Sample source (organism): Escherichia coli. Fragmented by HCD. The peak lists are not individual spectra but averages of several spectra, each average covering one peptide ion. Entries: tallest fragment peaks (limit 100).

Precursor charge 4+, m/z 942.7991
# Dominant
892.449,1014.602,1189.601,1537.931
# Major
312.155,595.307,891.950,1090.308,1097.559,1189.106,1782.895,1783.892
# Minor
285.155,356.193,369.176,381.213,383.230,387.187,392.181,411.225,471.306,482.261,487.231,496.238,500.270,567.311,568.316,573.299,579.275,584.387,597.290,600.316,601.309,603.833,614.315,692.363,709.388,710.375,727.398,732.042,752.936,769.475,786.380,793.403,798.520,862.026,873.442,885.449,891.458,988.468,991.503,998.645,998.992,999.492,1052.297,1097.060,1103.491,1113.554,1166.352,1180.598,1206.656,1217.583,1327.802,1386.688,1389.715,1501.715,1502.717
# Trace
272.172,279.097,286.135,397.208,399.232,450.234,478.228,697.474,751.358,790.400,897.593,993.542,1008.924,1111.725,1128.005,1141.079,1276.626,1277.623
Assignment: GTIDLNLPLADNLRNVAAALGKPLSELTVTILAKPR
Confidence: probable, 90%
Not ruled out: nothing close
Modified residues: none
From protein: Fructose-1,6-bisphosphatase 1 class 2 (glpX, P0A9C9)
Order not fixed by the main ion series: G1-D4, P8-L20, G21-K22, P23-L24, S25-E26, A33-K34, P35-R36
Assignments:
* 272.172 = y2+
* 471.306 = y4+
* 584.387 = y5+
* 697.474 = y6+
* 798.520 = y7+
* 897.593 = y8+
* 998.645 = y9+
* 1111.725 = y10+
* 1327.802 = y12+
* 1537.931 = y14+
* 769.475 = y14++
* 862.026 = y16++
* 1014.602 = y29+++
* 1052.297 = y30+++
* 1090.308 = y31+++
* 1128.005 = y32+++
* 387.187 = b4+
* 500.270 = b5+
* 614.315 = b6+
* 727.398 = b7+
* 1166.352 = b34+++
* 369.176 = b4-H2O+
* 482.261 = b5-H2O+
* 597.290 = b6-NH3+
* 709.388 = b7-H2O+
* 710.375 = b7-NH3+
* 285.155 = internal NVA
* 356.193 = internal NVAA
* 397.208 = internal PLAD